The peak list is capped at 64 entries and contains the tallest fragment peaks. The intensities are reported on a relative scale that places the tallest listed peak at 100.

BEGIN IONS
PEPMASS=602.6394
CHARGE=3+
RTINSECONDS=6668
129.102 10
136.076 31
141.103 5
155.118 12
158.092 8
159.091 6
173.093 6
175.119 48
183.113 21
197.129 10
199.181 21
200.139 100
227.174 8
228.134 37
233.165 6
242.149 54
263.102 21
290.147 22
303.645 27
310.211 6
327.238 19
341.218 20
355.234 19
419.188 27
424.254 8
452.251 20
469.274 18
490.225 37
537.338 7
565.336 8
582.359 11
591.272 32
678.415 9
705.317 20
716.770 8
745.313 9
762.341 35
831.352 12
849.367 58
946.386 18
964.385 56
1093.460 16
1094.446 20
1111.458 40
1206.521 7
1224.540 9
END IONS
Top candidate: NLLGALLFDSGNTAEDR
Certainty: 99%
Molecular formula: C77H124N22O28 | Monoisotopic mass: 1804.8955 Da | Error: +0.5 ppm | Explained intensity: 82% | From protein: CRISPR-associated endonuclease Cas9 (cas9, Q8DTE3) | Position in protein: 46-62 | Measured neutral mass: 1804.896 Da | Stretches of unproven order: N1-L2, G4-A5
Fragment ions: 200.139 -> a2 | 849.367 -> y8 | 964.385 -> y9 | 242.149 -> internal-LGA | 175.119 -> y1 | 1111.458 -> y10 | 228.134 -> b2 | 490.225 -> y4 | 762.341 -> y7 | 591.272 -> y5 | 419.188 -> y3 | 290.147 -> y2 | 263.102 -> internal-FD | 199.181 -> internal-LL-CO | 1094.446 -> y10-NH3 | 341.218 -> b3 | 705.317 -> y6 | 452.251 -> b5-NH3 | 355.234 -> internal-LLGA | 469.274 -> b5 | 946.386 -> y9-H2O | 1093.460 -> y10-H2O | 831.352 -> y8-H2O | 582.359 -> b6 | 1224.540 -> y11 | 678.415 -> b7-NH3 | 745.313 -> y7-NH3 | 158.092 -> y1-NH3 | 565.336 -> b6-NH3 | 227.174 -> internal-LL | 1206.521 -> y11-H2O | 173.093 -> internal-TA

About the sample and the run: organism=Streptococcus mutans serotype C. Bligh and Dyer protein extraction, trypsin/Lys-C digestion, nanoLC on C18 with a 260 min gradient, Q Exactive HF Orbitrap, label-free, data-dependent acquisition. The sample: material: cytoplasmic membrane; medium: Terleckyj defined medium; genotype: srtA deletion. The proteins underwent trypsin digestion. Which instrument? Q Exactive HF.